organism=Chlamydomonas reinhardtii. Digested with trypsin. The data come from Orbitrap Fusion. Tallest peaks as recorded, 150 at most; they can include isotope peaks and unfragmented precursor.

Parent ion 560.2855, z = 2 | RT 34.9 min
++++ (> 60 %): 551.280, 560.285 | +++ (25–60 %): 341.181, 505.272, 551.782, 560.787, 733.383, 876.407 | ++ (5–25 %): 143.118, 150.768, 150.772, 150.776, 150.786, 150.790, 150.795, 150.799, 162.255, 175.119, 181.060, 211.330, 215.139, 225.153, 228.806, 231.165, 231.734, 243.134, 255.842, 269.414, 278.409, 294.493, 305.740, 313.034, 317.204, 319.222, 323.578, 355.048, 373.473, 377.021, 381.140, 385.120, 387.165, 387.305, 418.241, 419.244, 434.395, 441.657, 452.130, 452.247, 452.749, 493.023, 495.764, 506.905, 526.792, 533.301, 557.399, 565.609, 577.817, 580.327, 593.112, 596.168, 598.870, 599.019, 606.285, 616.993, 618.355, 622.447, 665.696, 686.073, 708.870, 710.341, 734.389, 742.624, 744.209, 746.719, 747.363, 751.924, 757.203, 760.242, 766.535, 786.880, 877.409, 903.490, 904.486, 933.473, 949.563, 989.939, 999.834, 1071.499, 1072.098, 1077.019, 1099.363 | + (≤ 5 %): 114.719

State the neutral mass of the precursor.
1118.556 Da, the result of (m/z minus 1.00728) times 2.

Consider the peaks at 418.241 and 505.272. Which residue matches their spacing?
The residue matching the gap of 87.031 is serine (S), residue mass 87.032.

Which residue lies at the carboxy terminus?
Arginine (R)

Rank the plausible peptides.
ESGIDLSKDR, very high

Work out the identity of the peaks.
* 175.119 = y1
* 418.241 = y3
* 505.272 = y4
* 618.355 = y5
* 733.383 = y6
* 903.490 = y8
* 452.247 = y8²⁺
* 495.764 = y9²⁺
* 551.280 = p-H2O²⁺
* 560.285 = p²⁺
* 551.782 = p-H2O²⁺+i
* 560.787 = p²⁺+i
* 734.389 = y6+i
* 904.486 = y8+i